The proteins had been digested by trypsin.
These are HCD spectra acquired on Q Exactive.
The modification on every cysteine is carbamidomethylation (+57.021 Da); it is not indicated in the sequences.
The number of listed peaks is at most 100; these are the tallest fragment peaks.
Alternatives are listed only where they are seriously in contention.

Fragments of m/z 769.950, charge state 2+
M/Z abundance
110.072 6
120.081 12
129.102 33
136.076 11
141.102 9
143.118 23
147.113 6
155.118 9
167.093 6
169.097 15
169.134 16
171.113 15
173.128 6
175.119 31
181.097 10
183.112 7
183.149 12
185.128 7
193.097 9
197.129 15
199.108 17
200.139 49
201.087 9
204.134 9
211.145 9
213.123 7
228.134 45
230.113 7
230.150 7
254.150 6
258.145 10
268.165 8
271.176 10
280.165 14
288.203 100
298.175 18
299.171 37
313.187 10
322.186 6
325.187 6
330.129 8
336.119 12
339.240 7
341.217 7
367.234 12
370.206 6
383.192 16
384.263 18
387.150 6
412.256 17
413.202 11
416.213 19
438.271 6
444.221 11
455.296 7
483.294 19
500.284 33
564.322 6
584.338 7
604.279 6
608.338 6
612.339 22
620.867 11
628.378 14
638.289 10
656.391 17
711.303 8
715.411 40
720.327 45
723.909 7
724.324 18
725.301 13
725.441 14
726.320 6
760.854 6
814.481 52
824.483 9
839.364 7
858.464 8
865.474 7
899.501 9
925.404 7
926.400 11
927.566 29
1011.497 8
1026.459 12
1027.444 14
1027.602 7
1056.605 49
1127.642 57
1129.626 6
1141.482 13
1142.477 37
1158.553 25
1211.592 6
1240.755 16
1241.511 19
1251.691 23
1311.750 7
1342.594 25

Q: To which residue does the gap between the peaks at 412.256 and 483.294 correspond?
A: Peak-to-peak difference 71.038; matches alanine (A), residue mass 71.037.

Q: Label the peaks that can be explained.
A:
288.203 y2
1127.642 y10
814.481 y7
200.139 a3
1056.605 y9
228.134 b3
715.411 y6
299.171 b4
500.284 y4
175.119 y1
927.566 y8
143.118 internal VA-CO
1251.691 b13
612.339 b7
483.294 b6
384.263 a5
656.391 y12++
412.256 b5
171.113 internal VA
628.378 y5
620.867 y11++
313.187 internal SKP
271.176 y2-NH3
201.087 internal AE
824.483 b9
341.217 internal GVAL
455.296 a6
185.128 internal AL
1311.750 y12
584.338 a7
564.322 y10++

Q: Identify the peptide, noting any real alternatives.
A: AGVALAEIVSKPDLR, 0.99